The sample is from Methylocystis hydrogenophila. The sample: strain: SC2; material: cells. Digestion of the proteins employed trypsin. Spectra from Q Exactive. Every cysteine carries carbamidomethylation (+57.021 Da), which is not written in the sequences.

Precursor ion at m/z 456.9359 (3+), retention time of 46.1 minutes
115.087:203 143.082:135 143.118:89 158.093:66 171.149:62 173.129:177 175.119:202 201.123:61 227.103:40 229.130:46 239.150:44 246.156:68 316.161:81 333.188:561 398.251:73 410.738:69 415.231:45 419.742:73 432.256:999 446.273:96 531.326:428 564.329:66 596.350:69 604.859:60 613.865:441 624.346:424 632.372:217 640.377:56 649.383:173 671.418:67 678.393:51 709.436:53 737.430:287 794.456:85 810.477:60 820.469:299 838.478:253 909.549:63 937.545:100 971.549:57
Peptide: AAVRPELTVVSAR (0.99)
Error: -1.9 ppm | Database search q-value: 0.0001 | Protein match: Uncharacterized protein (EHO51_13450, A0A3G8M8K1) | Protein positions: 36-48 | Measured neutral mass: 1367.786 Da
Interpreted peaks:
a2: 115.087
b2: 143.082
y1-NH3: 158.093
int TV-CO: 173.129
y1: 175.119
int TV: 201.123
int PE: 227.103
y2-NH3: 229.130
b5-H2O^2+: 239.150
y2: 246.156
y3-NH3: 316.161
y3: 333.188
b4: 398.251
b8-H2O^2+: 410.738
y4-NH3: 415.231
b8^2+: 419.742
y4: 432.256
y5: 531.326
y10^2+: 564.329
a6: 596.350
y11-H2O^2+: 604.859
y11^2+: 613.865
b6: 624.346
y6: 632.372
y12-H2O^2+: 640.377
y12^2+: 649.383
a7: 709.436
b7: 737.430
b8-H2O: 820.469
b8: 838.478
a9: 909.549
b9: 937.545
y9: 971.549